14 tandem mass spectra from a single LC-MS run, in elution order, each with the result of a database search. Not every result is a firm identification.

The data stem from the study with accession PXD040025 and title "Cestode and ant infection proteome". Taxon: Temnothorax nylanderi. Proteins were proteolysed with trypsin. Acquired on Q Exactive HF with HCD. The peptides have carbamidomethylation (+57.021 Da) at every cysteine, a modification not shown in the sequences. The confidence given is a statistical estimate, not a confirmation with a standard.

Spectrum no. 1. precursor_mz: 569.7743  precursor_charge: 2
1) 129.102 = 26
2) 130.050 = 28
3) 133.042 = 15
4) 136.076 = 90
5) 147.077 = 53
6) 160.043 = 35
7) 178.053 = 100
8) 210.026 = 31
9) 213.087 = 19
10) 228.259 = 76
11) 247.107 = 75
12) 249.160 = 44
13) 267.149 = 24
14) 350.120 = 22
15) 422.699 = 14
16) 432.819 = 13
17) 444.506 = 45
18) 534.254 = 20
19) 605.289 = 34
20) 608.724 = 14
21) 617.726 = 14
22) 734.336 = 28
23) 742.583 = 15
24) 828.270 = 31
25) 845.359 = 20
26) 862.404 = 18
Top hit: IYQEAGGDASK
Assignment confidence: fairly high, 90%
Precursor mass error: +3.4 ppm
Intensity explained: 33%
Bond coverage: 4 of 10
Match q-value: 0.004
Stretches of unproven order: I1-Y2, G6-K11
Labelled peaks:
- 734.336: y8
- 862.404: y9
- 534.254: b4
- 605.289: b5
- 129.102: y1-H2O
- 845.359: y9-NH3
- 422.699: y9-H2O^2
- 249.160: a2
- 136.076: imm Y

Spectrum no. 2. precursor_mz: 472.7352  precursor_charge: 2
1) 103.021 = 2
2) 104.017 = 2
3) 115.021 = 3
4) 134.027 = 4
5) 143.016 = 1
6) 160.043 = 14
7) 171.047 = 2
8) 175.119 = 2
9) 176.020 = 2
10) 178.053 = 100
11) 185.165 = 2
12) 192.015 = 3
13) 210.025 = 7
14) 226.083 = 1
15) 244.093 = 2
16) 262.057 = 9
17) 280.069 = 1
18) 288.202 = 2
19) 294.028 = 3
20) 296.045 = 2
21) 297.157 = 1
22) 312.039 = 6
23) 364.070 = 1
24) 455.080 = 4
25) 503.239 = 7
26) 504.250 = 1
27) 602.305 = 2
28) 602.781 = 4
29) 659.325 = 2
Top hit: ENVVPACR
Assignment confidence: fairly high, 90%
Precursor mass error: +1.4 ppm
Intensity explained: 7%
Bond coverage: 4 of 7
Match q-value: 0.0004
Stretches of unproven order: E1-N2, P5-C7
Labelled peaks:
- 175.119: y1
- 503.239: y4
- 602.305: y5
- 244.093: b2
- 226.083: b2-H2O

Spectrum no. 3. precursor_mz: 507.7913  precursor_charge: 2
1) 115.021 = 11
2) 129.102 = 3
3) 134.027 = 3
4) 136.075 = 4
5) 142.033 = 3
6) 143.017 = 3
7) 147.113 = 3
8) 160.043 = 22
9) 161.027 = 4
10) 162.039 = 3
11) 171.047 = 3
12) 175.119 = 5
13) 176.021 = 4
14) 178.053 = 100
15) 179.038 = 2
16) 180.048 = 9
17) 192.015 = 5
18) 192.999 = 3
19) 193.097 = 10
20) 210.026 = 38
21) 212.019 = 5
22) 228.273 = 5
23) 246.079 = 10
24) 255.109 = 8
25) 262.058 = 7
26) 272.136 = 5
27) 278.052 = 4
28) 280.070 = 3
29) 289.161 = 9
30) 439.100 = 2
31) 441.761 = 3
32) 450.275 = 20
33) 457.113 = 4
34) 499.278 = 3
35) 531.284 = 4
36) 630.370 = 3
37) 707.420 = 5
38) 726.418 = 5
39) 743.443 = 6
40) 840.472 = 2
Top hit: DRIVIENR
Assignment confidence: high, 99%
Precursor mass error: +6.2 ppm
Intensity explained: 19%
Bond coverage: 5 of 7
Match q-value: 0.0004
Stretches of unproven order: I3-V4, I5-E6
Labelled peaks:
- 175.119: y1
- 289.161: y2
- 531.284: y4
- 743.443: y6
- 450.275: y7^2
- 272.136: b2
- 726.418: b6
- 441.761: y7-NH3^2
- 255.109: b2-NH3
- 499.278: prec-NH3^2

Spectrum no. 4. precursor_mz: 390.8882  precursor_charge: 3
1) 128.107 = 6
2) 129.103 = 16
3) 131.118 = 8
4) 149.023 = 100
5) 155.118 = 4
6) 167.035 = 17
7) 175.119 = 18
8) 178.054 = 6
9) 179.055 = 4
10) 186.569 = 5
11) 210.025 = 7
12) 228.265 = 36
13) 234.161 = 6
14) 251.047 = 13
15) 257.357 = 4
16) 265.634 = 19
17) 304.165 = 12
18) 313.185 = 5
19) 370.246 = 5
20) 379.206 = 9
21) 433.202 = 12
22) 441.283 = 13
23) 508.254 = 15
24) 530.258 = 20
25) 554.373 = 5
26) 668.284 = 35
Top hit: KLQALSPEER
Assignment confidence: high, 99%
Precursor mass error: +2.0 ppm
Intensity explained: 26%
Bond coverage: 7 of 9
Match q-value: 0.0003
Stretches of unproven order: K1-Q3
Labelled peaks:
- 175.119: y1
- 304.165: y2
- 433.202: y3
- 530.258: y4
- 265.634: y4^2
- 370.246: b3
- 441.283: b4
- 554.373: b5

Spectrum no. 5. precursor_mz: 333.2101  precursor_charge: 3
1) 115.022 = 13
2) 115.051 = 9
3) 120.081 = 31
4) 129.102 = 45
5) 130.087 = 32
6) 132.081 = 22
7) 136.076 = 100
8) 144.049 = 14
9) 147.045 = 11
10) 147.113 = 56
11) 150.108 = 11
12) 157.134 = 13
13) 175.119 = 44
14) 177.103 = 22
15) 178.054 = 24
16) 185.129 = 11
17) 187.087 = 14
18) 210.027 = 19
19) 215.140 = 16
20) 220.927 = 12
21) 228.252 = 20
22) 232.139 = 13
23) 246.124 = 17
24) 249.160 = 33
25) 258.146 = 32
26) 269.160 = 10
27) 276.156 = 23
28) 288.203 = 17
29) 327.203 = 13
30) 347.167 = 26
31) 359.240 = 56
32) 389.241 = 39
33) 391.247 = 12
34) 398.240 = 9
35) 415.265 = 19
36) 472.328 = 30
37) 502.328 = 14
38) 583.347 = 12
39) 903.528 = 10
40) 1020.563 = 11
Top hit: KTPAQIALR
Assignment confidence: high, 99%
Precursor mass error: +0.5 ppm
Intensity explained: 18%
Bond coverage: 6 of 8
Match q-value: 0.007
Stretches of unproven order: K1-P3
Labelled peaks:
- 175.119: y1
- 288.203: y2
- 359.240: y3
- 472.328: y4
- 327.203: b3
- 398.240: b4

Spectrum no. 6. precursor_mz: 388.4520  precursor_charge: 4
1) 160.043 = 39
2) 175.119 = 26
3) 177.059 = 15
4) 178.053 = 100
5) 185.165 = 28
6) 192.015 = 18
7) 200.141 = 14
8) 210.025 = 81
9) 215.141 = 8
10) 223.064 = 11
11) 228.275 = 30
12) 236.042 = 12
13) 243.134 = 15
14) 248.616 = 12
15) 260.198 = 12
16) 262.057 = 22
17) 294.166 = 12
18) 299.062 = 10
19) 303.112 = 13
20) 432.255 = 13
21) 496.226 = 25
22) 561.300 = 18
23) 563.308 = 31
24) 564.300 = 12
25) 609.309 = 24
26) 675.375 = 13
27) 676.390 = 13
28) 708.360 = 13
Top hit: RHSDLPHFESVAR
Assignment confidence: high, 99%
Precursor mass error: +2.5 ppm
Intensity explained: 22%
Bond coverage: 7 of 12
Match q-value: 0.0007
Stretches of unproven order: R1-H2, S3-D4, P6-H7, S10-A12
Labelled peaks:
- 175.119: y1
- 432.255: y4
- 561.300: y5
- 708.360: y6
- 294.166: b2
- 496.226: b4
- 248.616: b4^2
- 609.309: b5

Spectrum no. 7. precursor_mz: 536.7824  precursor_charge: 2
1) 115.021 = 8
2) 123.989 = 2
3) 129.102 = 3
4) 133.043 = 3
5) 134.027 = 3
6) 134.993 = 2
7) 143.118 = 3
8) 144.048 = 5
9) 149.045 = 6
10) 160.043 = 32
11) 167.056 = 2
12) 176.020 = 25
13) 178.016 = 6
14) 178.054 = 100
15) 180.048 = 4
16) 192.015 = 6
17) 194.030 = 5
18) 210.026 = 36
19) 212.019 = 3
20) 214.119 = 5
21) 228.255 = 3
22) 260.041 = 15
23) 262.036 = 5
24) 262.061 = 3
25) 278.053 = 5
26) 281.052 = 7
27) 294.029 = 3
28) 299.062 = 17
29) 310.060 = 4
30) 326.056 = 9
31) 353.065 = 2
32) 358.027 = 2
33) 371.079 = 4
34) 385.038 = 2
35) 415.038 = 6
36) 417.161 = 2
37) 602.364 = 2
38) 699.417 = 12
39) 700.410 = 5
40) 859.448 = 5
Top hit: VNCPNIISR
Assignment confidence: fairly high, 90%
Precursor mass error: +0.7 ppm
Intensity explained: 7%
Bond coverage: 3 of 8
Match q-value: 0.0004
Stretches of unproven order: V1-N2, N5-R9
Labelled peaks:
- 602.364: y5
- 699.417: y6
- 859.448: y7
- 214.119: b2
- 133.043: imm C(cam)

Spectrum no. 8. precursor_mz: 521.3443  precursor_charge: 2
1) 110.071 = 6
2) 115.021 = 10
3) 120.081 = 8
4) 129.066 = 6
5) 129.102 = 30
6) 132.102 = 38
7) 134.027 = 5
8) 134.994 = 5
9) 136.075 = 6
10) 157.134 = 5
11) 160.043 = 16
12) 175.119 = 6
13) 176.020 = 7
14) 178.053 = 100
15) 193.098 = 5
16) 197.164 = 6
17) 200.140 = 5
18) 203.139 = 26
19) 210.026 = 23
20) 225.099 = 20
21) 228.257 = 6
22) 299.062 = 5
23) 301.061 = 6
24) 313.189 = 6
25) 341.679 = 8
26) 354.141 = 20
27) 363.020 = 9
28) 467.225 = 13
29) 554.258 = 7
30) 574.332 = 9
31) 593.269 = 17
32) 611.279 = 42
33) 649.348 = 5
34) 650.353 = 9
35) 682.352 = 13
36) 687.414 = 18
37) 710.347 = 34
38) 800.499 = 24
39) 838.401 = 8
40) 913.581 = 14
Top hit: KLILSAQLR
Assignment confidence: fairly high, 90%
Precursor mass error: +3.3 ppm
Intensity explained: 12%
Bond coverage: 5 of 8
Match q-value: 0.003
Stretches of unproven order: S5-L8
Labelled peaks:
- 175.119: y1
- 574.332: y5
- 687.414: y6
- 800.499: y7
- 913.581: y8

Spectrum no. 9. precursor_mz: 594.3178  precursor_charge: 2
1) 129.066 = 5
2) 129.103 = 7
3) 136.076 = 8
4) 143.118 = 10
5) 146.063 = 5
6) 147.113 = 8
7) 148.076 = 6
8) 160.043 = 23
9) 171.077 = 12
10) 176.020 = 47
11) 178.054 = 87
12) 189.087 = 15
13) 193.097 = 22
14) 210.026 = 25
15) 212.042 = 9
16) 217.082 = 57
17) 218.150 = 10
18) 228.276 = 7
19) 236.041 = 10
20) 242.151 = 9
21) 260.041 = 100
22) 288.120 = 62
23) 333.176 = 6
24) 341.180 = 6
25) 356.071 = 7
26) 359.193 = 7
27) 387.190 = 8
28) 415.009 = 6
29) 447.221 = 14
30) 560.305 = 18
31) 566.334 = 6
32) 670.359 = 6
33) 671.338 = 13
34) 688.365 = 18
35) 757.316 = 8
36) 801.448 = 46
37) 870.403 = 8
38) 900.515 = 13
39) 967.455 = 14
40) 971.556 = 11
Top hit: TDAVLQLNDAK
Assignment confidence: high, 99%
Precursor mass error: +1.4 ppm
Intensity explained: 43%
Bond coverage: 9 of 10
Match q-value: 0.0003
Stretches of unproven order: T1-D2
Labelled peaks:
- 147.113: y1
- 218.150: y2
- 333.176: y3
- 447.221: y4
- 560.305: y5
- 688.365: y6
- 801.448: y7
- 900.515: y8
- 971.556: y9
- 217.082: b2
- 288.120: b3
- 387.190: b4
- 129.103: y1-H2O
- 670.359: y6-H2O
- 671.338: y6-NH3
- 189.087: a2
- 359.193: a4
- 242.151: internal LQ

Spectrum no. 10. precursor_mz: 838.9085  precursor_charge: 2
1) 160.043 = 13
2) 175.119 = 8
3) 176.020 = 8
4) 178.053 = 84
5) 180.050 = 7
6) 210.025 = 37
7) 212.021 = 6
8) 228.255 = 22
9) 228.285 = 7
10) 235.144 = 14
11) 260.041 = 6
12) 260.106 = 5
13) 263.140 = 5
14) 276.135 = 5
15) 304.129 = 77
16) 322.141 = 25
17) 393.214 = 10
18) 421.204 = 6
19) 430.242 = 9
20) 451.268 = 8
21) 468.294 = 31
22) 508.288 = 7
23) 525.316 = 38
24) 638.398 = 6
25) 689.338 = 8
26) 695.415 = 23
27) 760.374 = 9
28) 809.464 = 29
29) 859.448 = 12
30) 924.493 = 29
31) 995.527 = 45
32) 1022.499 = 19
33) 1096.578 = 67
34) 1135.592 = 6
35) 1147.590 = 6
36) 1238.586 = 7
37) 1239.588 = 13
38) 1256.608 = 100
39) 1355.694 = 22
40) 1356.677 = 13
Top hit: GTYVCTADNGLGPPVR
Assignment confidence: high, 99%
Precursor mass error: +2.2 ppm
Intensity explained: 65%
Bond coverage: 11 of 15
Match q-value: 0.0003
Stretches of unproven order: G1-Y3, P13-V15
Labelled peaks:
- 175.119: y1
- 468.294: y4
- 525.316: y5
- 638.398: y6
- 695.415: y7
- 809.464: y8
- 924.493: y9
- 995.527: y10
- 1096.578: y11
- 1256.608: y12
- 322.141: b3
- 421.204: b4
- 451.268: y4-NH3
- 508.288: y5-NH3
- 1238.586: y12-H2O
- 1239.588: y12-NH3
- 304.129: b3-H2O
- 393.214: a4
- 235.144: internal YV-CO
- 260.106: internal VC
- 263.140: internal YV
Likely co-fragmented peptide: ANDNQLYVACVSPAR (2+, m/z 839.41): y4 430.242, y6 689.338, y7 760.374, y8 859.448, y10 1135.592

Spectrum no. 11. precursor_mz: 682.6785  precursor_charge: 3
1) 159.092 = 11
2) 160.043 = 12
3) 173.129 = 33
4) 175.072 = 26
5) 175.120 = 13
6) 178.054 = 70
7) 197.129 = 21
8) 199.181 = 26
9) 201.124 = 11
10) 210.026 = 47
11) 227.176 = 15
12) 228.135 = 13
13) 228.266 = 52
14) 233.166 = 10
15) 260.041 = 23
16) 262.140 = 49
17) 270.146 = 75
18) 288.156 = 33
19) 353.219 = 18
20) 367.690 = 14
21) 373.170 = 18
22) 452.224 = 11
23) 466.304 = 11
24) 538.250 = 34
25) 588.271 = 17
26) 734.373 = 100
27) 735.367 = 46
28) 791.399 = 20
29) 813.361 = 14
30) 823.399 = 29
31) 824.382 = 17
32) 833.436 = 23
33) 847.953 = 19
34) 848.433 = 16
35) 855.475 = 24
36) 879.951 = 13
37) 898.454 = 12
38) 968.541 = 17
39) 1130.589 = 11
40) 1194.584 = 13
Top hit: SSILLNSHM[+15.9949]DVVPVFEDK
Assignment confidence: fairly high, 90%
Precursor mass error: -0.1 ppm
Intensity explained: 57%
Bond coverage: 8 of 17
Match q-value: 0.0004
Stretches of unproven order: L5-H8, M9-V11, P13-V14, F15-E16, D17-K18
Labelled peaks:
- 262.140: y2
- 538.250: y4
- 734.373: y6
- 367.690: y6^2
- 833.436: y7
- 1194.584: y10
- 823.399: y14^2
- 879.951: y15^2
- 175.072: b2
- 288.156: b3
- 373.170: y3-H2O
- 791.399: y14-CH4SO^2
- 270.146: b3-H2O
- 173.129: internal SI-CO
- 197.129: internal VP
- 199.181: internal IL-CO
- 201.124: internal SI
- 227.176: internal IL
- 228.135: internal LN
- 452.224: internal LNSH
- 588.271: internal PVFED

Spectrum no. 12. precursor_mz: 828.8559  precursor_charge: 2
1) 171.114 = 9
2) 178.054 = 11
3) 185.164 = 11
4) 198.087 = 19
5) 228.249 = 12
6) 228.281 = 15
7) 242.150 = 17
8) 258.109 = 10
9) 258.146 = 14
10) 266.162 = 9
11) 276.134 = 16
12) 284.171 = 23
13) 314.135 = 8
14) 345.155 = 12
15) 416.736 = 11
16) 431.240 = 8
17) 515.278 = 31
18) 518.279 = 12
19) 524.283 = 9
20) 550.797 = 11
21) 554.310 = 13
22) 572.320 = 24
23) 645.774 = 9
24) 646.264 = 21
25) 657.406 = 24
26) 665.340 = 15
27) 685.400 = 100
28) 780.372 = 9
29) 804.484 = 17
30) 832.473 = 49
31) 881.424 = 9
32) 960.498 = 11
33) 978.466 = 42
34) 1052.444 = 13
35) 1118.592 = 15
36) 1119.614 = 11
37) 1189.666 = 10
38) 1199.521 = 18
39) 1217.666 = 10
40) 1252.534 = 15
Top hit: GDDGIFEEDFIEDR
Assignment confidence: low, 60%
Labelled peaks:
- 1052.444: y8
- 1199.521: y9

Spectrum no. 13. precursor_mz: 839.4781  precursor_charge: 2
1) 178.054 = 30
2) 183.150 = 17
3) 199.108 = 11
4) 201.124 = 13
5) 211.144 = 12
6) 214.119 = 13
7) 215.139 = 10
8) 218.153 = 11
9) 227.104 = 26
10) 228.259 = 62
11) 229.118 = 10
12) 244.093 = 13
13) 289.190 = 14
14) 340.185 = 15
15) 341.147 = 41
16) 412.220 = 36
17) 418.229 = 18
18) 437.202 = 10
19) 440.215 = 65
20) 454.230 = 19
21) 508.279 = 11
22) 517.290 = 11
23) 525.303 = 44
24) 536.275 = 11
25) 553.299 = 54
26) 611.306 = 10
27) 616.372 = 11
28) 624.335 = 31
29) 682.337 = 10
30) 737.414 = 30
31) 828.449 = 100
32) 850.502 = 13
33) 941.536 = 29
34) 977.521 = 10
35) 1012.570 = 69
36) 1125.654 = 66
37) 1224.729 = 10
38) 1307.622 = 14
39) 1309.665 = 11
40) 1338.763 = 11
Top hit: IPENVIAIPDVVEAAK
Assignment confidence: high, 99%
Precursor mass error: +4.0 ppm
Intensity explained: 80%
Bond coverage: 12 of 15
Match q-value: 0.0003
Stretches of unproven order: I1-P2, P9-D10, A15-K16
Labelled peaks:
- 218.153: y2
- 289.190: y3
- 418.229: y4
- 517.290: y5
- 616.372: y6
- 828.449: y8
- 941.536: y9
- 1012.570: y10
- 1125.654: y11
- 1224.729: y12
- 1338.763: y13
- 211.144: b2
- 340.185: b3
- 454.230: b4
- 553.299: b5
- 737.414: b7
- 850.502: b8
- 201.124: y2-NH3
- 437.202: b4-NH3
- 536.275: b5-NH3
- 183.150: a2
- 525.303: a5
- 199.108: internal PE-CO
- 214.119: internal NV
- 227.104: internal PE
- 229.118: internal VE
- 244.093: internal EN
- 341.147: internal PEN
- 440.215: internal PENV
- 611.306: internal PDVVEA
- 624.335: internal PENVIA

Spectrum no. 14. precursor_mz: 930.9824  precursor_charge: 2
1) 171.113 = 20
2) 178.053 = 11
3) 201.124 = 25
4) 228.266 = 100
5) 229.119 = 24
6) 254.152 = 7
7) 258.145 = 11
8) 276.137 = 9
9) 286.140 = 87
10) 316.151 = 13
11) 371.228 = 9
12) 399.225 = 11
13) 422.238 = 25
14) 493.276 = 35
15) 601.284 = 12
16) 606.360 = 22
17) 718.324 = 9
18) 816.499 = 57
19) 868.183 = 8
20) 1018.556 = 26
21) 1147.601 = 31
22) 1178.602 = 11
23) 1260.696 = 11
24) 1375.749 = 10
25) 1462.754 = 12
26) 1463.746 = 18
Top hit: GIDLSDLESDPILAFQK
Assignment confidence: high, 99%
Precursor mass error: -0.8 ppm
Intensity explained: 75%
Bond coverage: 10 of 16
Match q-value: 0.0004
Stretches of unproven order: G1-I2, S5-D6, S9-D10, P11-I12, F15-K17
Labelled peaks:
- 422.238: y3
- 493.276: y4
- 606.360: y5
- 816.499: y7
- 1018.556: y9
- 1147.601: y10
- 1260.696: y11
- 1462.754: y13
- 171.113: b2
- 286.140: b3
- 399.225: b4
- 601.284: b6
- 258.145: a3
- 371.228: a4
- 201.124: internal LS
- 229.119: internal ID
- 276.137: internal FQ
- 316.151: internal DLS
- 1463.746: y13 iso1